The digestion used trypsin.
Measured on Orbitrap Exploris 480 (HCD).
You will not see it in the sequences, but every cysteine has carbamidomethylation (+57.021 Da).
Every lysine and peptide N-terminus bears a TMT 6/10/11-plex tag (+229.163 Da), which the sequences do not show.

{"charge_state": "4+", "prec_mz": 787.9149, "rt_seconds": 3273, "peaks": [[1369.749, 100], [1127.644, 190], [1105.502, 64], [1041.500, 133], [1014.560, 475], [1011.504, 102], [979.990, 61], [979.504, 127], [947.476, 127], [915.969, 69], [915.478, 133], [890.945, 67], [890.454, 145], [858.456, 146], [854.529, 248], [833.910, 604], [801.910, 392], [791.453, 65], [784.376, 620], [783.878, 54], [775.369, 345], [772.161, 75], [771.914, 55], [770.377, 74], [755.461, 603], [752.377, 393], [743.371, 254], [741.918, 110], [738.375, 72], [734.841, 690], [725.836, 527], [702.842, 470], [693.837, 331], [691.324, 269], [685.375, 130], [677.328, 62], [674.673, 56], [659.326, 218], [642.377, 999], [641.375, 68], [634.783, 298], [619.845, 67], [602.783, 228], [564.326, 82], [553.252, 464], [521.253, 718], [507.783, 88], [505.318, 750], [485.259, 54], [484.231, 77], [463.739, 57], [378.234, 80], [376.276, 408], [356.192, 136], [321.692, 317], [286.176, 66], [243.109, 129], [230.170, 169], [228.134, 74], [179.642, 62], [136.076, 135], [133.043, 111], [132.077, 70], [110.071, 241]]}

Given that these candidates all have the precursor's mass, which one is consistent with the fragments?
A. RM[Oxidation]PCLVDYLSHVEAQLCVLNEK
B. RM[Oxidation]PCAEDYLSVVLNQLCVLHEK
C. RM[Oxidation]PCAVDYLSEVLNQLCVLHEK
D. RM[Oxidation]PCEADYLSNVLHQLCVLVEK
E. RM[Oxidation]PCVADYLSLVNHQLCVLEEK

B: RM[Oxidation]PCAEDYLSVVLNQLCVLHEK. Matched ions (b and y): 2 for A, 25 for B, 20 for C, 7 for D and 2 for E.

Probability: 99%
Peak assignments:
y(1) +K	376.28
y(2) +E	505.32
y(3) +H	642.38
y(3) 2+	321.69
y(4) +L	755.46
y(4) 2+	378.23
y(5) +V	854.53
y(6) +C	1014.56
y(6) 2+	507.78
y(7) +L	1127.64
y(7) 2+	564.33
y(9) +NQ	1369.75
y(9) 2+	685.38
y(10) 2+ +L	741.92
y(11) 2+ +V	791.45
b(7)	1105.50
b(7) 2+	553.25
b(8) 2+ +Y	634.78
b(9) 2+ +L	691.32
b(10) 2+ +S	734.84
b(11) 2+ +V	784.38
b(12) 2+ +V	833.91
b(13) 2+ +L	890.45
b(14) 2+ +N	947.48
b(15) 2+ +Q	1011.50
y(8)-NH3 2+	619.85
b(7)-CH4SO	1041.50
b(10)-H2O 2+	725.84
b(11)-H2O 2+	775.37
parent-CH4SO 4+	771.91
internal-LN	228.13
internal-NQ	243.11
internal-SVV	286.18
internal-LNQ	356.19
immonium H	110.07
immonium C(cam)	133.04
immonium Y	136.08
tag ion	230.17
parent-CH4SO 4+ isotope	772.16